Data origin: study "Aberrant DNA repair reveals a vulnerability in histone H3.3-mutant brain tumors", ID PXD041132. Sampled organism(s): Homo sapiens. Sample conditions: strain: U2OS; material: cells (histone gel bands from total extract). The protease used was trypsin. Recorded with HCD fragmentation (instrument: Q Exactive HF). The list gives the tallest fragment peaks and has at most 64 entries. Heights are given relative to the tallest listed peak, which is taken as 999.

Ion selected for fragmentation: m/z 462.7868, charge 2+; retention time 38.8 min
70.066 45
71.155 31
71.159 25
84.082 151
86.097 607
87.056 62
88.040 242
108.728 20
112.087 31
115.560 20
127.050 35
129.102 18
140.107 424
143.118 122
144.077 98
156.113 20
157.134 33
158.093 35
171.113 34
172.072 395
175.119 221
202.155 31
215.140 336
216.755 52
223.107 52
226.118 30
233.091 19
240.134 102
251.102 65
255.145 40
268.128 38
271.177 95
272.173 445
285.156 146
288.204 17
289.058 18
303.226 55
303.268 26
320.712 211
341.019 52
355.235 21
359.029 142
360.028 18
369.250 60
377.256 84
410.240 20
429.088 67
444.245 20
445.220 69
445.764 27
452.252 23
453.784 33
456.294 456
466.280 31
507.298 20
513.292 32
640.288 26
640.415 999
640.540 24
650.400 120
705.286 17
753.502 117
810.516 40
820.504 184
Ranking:
* NGIK(prop)K(prop)PR, fairly high
Formula: C41H73N13O11; Theoretical neutral mass: 923.5553 Da; Share of listed intensity explained: 61%; Bond coverage: 6 of 6; Protein match: Large ribosomal subunit protein eL29 (RPL29, P47914); Protein positions: 19-25; Taxon: Homo sapiens
Marked peaks:
mz,ion
70.07,P immonium
86.10,L/I immonium
87.06,a1
112.09,R-NH3 immonium
143.12,GI-CO internal
144.08,a2
158.09,y1-NH3
171.11,GI internal
172.07,b2
175.12,y1
255.15,y2-NH3
268.13,b3-NH3
272.17,y2
285.16,b3
320.71,y4++
355.24,GIK(prop) internal
369.25,K(prop)K(prop) internal
377.26,y5++
452.25,b4-NH3
453.78,precursor-H2O++
456.29,y3
640.42,y4
753.50,y5
810.52,y6